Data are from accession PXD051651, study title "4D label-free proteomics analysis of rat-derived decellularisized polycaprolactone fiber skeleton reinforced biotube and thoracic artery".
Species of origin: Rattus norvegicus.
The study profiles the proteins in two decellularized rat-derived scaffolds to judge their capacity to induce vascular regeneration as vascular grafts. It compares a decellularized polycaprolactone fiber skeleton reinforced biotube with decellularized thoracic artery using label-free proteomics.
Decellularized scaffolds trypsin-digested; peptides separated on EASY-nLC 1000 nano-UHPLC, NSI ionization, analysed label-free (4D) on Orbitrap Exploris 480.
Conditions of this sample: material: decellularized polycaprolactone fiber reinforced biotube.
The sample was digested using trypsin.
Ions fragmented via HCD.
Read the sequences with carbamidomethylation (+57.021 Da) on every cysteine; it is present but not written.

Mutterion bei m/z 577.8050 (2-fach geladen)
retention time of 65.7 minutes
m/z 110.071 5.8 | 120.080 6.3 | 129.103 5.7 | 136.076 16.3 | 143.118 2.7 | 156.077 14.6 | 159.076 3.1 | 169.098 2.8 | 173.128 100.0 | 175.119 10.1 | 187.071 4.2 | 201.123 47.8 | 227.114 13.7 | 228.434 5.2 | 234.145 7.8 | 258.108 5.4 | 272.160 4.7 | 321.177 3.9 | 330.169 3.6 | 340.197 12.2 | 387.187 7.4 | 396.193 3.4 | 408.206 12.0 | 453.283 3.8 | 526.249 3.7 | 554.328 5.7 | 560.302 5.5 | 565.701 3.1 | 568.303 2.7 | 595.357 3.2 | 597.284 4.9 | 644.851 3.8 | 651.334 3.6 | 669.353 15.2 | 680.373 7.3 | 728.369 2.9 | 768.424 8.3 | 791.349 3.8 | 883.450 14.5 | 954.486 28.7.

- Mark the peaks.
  {"156.077": "y(1)", "227.114": "y(2)", "340.197": "y(3)", "453.283": "y(4)", "554.328": "y(5)", "669.353": "y(6)", "768.424": "y(7)", "883.450": "y(8)", "954.486": "y(9)", "201.123": "b(2)", "272.160": "b(3)", "387.187": "b(4)", "173.128": "a(2)", "159.076": "int. AD-CO", "187.071": "int. AD", "110.071": "imm. H"}

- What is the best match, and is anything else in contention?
  SLADVDTILAH (confidence 99%)

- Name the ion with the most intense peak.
  m/z 173.128 represents a(2), namely the first 2 residues (SL), charge 1+, minus CO.